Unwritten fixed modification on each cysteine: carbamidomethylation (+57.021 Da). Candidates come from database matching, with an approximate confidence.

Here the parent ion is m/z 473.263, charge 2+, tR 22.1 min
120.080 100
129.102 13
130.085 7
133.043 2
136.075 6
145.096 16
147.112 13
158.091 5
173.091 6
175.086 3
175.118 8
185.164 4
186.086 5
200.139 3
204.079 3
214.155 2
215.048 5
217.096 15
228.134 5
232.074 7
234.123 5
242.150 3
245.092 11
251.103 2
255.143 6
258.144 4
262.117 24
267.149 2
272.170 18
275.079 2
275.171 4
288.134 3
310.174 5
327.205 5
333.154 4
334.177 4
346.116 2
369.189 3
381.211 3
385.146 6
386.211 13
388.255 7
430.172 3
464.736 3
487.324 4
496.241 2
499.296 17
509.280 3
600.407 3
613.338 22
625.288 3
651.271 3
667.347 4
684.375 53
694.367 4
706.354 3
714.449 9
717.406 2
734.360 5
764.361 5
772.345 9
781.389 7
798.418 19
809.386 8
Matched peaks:
147.112  y1 +K
275.171  y2 +Q
388.255  y3 +L
487.324  y4 +V
600.407  y5 +L
714.449  y6 +N
232.074  b2 +AC
346.116  b3 +N
129.102  y1-18
130.085  y1-17
258.144  y2-17
204.079  a2
133.043  immonium C(cam)
First choice: ACNLVLQK (prob. 90%)
Theoretical neutral mass: 944.5113 Da; Explained intensity: 14%; Backbone bonds with an ion: 6 of 7; Protein: Exocyst complex component 1 (sec-3, Q20678); Position in protein: 401-408; Precursor neutral mass: 944.511 Da

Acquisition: organism=Caenorhabditis elegans. The sample: material: embryos; treatment: heat stress (26 °C); extract: GFP-Trap immunoprecipitation. Proteolysis: trypsin. Run on Orbitrap Exploris 480, fragmented with HCD.